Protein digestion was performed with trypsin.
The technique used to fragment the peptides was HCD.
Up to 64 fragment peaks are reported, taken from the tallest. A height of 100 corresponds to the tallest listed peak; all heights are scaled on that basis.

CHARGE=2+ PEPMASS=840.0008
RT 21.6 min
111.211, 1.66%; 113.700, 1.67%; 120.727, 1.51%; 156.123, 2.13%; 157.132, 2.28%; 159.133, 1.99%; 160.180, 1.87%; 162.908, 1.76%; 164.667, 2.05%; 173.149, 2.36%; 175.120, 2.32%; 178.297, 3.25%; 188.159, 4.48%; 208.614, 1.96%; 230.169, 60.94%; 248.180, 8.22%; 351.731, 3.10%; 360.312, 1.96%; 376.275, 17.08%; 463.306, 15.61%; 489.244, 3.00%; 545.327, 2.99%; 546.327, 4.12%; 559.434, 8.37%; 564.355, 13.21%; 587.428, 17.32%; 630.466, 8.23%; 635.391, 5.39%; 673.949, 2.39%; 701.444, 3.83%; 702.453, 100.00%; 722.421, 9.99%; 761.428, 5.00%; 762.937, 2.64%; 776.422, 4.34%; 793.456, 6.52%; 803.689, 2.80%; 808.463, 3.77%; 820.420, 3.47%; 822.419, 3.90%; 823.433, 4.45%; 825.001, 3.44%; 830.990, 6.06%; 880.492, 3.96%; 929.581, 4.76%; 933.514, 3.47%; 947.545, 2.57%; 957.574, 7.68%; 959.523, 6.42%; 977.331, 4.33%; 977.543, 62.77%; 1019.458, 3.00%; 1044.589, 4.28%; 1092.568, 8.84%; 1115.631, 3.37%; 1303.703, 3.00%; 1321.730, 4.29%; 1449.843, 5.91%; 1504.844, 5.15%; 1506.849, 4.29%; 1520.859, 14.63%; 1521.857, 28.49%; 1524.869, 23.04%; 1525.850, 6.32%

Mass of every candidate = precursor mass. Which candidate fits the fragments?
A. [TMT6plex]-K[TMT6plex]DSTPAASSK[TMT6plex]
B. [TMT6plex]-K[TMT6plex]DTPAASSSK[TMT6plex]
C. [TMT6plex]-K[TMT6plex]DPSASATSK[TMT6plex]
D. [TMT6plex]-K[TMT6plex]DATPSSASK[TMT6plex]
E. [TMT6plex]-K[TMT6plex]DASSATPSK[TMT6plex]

C: [TMT6plex]-K[TMT6plex]DPSASATSK[TMT6plex]. b and y ions matched in the spectrum: 7 for A, 7 for B, 14 for C, 7 for D and 8 for E.

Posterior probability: 0.99
Fragment annotation:
702.453,b2
977.543,y8
230.169,cleaved tag
587.428,b1
376.275,y1
463.306,y2
564.355,y3
722.421,y5
1092.568,y9
559.434,a1
957.574,b5
793.456,y6
959.523,y8-H2O
830.990,p-H2O²⁺
635.391,y4
929.581,a5
776.422,y6-NH3
880.492,y7
1115.631,b7
1303.703,b9